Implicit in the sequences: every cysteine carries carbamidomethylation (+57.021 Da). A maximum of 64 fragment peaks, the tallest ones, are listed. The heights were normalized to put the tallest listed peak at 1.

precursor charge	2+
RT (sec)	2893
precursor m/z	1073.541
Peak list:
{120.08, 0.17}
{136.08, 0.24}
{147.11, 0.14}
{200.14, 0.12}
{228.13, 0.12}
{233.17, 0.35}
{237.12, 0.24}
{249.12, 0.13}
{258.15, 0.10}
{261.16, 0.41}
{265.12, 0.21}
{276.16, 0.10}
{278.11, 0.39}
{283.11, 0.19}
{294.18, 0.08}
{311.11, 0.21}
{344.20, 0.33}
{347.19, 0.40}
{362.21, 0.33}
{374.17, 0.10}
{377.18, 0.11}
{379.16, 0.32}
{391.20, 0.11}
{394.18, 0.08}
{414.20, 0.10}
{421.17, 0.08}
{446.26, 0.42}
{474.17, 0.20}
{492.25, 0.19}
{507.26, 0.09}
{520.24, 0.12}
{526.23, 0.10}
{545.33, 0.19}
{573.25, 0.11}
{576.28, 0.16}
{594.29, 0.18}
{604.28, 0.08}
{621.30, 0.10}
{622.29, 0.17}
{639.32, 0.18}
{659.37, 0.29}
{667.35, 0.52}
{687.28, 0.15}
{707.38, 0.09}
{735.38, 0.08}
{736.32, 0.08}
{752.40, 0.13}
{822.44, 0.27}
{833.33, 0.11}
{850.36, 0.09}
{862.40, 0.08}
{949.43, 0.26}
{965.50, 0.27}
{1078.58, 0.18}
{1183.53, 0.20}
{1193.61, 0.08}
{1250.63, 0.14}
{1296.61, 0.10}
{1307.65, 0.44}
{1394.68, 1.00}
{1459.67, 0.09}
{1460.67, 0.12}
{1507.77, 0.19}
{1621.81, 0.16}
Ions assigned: [(120.08, "Imm-F"), (136.08, "Imm-Y"), (147.11, "y1"), (200.14, "internal-NI-CO"), (228.13, "internal-NI"), (233.17, "a2"), (237.12, "internal-TY-CO"), (249.12, "internal-FT"), (258.15, "y2-H2O"), (261.16, "b2"), (265.12, "internal-TY"), (276.16, "y2"), (278.11, "internal-YN"), (344.20, "b3-H2O"), (347.19, "y3"), (362.21, "b3"), (377.18, "internal-YNV"), (379.16, "internal-TYN"), (391.20, "internal-YNI"), (421.17, "internal-E[+14.0157]YN"), (446.26, "y4"), (492.25, "internal-TYNI"), (507.26, "b4-H2O"), (520.24, "internal-E[+14.0157]YNV"), (526.23, "internal-FTYN"), (545.33, "y5"), (621.30, "b5-H2O"), (622.29, "b5-NH3"), (639.32, "b5"), (659.37, "y6"), (735.38, "b6-NH3"), (752.40, "b6"), (822.44, "y7"), (965.50, "y8"), (1078.58, "y9"), (1193.61, "y10"), (1250.63, "y11"), (1307.65, "y12"), (1394.68, "y13"), (1507.77, "y14"), (1621.81, "y15")]
Leading candidate: LFTYNISGGDIE[+14.0157]YNVVAEK
Conf.: 90%
Modified residues: methylation on E12; Formula: C98H148N22O32; Monoisotopic mass: 2145.0630 Da; Backbone bonds with an ion: 17 of 18; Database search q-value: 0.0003; Precursor neutral mass: 2145.067 Da; Order not fixed by the main ion series: L1-F2

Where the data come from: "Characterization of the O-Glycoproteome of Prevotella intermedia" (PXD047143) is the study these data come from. Sample source (organism): Prevotella intermedia ATCC 25611 = DSM 20706. Digest: trypsin. Source instrument: Orbitrap Fusion Lumos.